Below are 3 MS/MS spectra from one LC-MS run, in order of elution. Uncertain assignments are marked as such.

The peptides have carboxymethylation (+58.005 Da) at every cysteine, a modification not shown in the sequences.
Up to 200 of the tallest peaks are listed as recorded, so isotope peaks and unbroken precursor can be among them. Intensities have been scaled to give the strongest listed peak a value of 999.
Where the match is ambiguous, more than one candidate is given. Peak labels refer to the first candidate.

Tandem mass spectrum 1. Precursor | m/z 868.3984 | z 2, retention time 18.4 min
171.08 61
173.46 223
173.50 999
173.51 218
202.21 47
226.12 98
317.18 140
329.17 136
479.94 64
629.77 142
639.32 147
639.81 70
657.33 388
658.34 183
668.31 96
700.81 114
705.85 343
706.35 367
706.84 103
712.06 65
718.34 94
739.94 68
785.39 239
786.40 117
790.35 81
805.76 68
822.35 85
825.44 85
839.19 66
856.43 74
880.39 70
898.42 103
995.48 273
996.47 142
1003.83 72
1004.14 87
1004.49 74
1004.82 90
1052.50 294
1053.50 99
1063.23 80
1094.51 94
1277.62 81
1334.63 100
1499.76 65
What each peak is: no ion series assigned
Plausible peptides: unassigned

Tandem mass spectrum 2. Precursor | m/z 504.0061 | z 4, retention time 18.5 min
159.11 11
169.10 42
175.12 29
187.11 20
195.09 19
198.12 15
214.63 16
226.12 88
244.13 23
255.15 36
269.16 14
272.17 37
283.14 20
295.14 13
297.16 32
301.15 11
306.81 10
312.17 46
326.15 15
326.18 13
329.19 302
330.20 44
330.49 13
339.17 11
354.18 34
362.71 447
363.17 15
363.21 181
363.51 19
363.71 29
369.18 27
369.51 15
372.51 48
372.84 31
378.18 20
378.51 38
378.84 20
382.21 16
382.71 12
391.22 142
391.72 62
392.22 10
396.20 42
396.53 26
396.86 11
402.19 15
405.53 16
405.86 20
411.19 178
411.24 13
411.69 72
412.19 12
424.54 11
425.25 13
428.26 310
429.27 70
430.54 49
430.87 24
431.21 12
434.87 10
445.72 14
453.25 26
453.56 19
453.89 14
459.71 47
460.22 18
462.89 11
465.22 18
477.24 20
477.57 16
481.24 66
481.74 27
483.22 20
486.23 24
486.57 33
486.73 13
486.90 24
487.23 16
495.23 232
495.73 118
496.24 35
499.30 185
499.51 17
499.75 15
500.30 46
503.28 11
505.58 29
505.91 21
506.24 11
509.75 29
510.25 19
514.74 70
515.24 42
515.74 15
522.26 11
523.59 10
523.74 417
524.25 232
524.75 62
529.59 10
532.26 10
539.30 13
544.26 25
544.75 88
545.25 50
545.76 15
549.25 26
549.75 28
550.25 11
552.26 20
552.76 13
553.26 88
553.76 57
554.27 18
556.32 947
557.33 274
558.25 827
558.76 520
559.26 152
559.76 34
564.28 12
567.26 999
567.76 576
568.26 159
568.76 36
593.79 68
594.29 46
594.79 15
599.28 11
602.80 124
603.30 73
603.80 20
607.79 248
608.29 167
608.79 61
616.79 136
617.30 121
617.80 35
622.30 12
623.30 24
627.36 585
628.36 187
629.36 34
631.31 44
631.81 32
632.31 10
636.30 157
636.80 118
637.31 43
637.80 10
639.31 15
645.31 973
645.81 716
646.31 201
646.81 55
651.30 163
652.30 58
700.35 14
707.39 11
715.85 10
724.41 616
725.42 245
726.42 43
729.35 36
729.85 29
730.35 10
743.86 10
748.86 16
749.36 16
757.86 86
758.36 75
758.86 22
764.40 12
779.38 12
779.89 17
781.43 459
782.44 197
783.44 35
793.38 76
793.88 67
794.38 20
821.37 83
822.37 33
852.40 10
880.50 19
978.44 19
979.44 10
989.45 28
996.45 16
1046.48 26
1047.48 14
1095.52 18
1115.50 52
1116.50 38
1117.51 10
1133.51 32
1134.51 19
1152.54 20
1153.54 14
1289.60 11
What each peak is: no ion series assigned
Plausible peptides: no confident match

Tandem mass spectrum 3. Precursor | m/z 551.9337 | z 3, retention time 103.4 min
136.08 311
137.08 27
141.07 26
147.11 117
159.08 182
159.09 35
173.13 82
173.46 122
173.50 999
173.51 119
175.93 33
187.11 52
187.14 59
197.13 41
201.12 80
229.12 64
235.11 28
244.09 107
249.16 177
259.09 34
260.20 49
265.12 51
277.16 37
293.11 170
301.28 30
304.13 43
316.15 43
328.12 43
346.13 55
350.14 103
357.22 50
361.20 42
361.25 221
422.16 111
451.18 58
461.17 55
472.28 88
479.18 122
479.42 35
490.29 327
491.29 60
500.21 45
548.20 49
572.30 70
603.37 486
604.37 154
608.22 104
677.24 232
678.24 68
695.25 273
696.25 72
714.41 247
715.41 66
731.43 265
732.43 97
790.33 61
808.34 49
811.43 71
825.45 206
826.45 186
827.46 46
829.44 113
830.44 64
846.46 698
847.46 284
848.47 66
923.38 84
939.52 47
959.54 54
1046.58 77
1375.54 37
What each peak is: no ion series assigned
Plausible peptides: no confident match

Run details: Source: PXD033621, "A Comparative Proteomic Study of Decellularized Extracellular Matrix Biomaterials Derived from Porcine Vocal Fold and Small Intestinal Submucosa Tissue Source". Derived from Sus scrofa. Recorded for this sample: material: vocal fold; treatment: native (not decellularized). Peptides were produced with trypsin as the protease. Source instrument: Orbitrap Fusion.